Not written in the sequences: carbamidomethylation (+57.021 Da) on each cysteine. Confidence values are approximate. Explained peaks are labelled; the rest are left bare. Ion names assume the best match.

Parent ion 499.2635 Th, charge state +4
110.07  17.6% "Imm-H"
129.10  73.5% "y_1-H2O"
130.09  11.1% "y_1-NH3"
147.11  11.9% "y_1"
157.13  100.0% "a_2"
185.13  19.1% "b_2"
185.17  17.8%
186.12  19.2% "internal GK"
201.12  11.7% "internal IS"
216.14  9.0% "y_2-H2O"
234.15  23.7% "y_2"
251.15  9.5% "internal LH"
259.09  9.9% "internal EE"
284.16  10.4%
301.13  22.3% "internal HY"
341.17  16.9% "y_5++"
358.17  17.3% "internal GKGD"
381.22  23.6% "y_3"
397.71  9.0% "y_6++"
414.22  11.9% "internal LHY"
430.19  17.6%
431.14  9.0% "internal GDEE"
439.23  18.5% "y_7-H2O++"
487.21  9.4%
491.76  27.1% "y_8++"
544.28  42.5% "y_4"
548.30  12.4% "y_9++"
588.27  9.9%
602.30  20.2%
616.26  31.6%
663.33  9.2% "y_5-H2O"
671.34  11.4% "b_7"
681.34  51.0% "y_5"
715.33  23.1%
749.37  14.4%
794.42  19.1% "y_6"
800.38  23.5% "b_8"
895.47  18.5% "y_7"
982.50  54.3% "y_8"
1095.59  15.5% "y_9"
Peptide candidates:
#1 ALGKGDEEVISTLHYFSK, 0.99
Monoisotopic mass: 1993.0157 Da
Error: +4.6 ppm
Explained intensity: 83%
Bonds covered: 12 of 17
From protein: DCC-interacting protein 13-beta (APPL2, Q8NEU8)
Location: 74-91
Species: Homo sapiens
Precursor neutral mass: 1993.025 Da
Residues the ladder does not order: A1-L2, G3-E7

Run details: Species: Homo sapiens. Fragmented by HCD.